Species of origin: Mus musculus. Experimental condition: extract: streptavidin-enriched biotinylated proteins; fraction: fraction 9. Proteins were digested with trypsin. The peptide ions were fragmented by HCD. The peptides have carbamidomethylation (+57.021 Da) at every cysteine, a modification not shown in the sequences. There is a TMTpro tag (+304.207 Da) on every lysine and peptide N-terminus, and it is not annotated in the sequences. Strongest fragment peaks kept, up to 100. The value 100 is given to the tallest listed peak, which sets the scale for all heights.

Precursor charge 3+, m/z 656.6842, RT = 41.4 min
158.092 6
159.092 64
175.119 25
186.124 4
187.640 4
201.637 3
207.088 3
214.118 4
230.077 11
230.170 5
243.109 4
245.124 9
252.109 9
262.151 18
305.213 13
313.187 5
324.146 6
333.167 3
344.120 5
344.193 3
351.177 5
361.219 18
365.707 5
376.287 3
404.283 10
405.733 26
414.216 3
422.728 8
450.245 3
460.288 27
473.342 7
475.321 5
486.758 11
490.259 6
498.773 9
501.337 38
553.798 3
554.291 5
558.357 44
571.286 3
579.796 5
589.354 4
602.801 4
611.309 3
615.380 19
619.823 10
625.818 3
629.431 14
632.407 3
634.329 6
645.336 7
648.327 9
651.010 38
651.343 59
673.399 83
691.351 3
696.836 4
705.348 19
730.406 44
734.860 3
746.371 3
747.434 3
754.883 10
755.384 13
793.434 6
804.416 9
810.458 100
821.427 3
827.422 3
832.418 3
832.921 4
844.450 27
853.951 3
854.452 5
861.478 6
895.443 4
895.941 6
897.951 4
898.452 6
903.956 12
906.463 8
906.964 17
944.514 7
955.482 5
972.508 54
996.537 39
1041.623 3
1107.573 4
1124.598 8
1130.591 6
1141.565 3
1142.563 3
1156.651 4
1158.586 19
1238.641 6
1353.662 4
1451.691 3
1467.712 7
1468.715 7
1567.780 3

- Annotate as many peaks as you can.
  158.092 -> y1-17 | 159.092 -> immonium W | 175.119 -> y1 | 186.124 -> internal VN-28 | 214.118 -> internal VN | 230.077 -> internal ND | 243.109 -> internal NQ | 245.124 -> y2-17 | 252.109 -> internal HN | 262.151 -> y2 | 305.213 -> whole tag | 313.187 -> internal NVV | 324.146 -> internal WH | 344.120 -> internal NDN | 344.193 -> y3-17 | 351.177 -> internal HNV | 361.219 -> y3 | 405.733 -> y7^2 | 450.245 -> internal HNVV | 460.288 -> y4 | 473.342 -> a2 | 490.259 -> y8-17^2 | 498.773 -> y8^2 | 501.337 -> b2 | 553.798 -> y9-18^2 | 554.291 -> y9-17^2 | 611.309 -> y10-17^2 | 615.380 -> b3 | 619.823 -> y10^2 | 648.327 -> b8^2 | 651.010 -> precursor-17^3 | 651.343 -> precursor-17^3 isotope | 673.399 -> y6 | 696.836 -> b9-17^2 | 705.348 -> b9^2 | 730.406 -> b4 | 746.371 -> b10-17^2 | 754.883 -> b10^2 | 755.384 -> b10^2 isotope | 793.434 -> y7-17 | 804.416 -> b11^2 | 810.458 -> y7 | 827.422 -> b5-17 | 844.450 -> b5 | 853.951 -> b12^2 | 854.452 -> b12^2 isotope | 944.514 -> a6 | 955.482 -> b6-17 | 972.508 -> b6 | 996.537 -> y8 | 1107.573 -> y9-17 | 1124.598 -> y9 | 1130.591 -> a7 | 1141.565 -> b7-17 | 1142.563 -> b7-17 isotope | 1158.586 -> b7 | 1238.641 -> y10 | 1353.662 -> y11 | 1467.712 -> y12 | 1468.715 -> y12 isotope

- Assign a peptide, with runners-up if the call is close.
  PVNDNQWHNVVVSR
Est. probability: 99%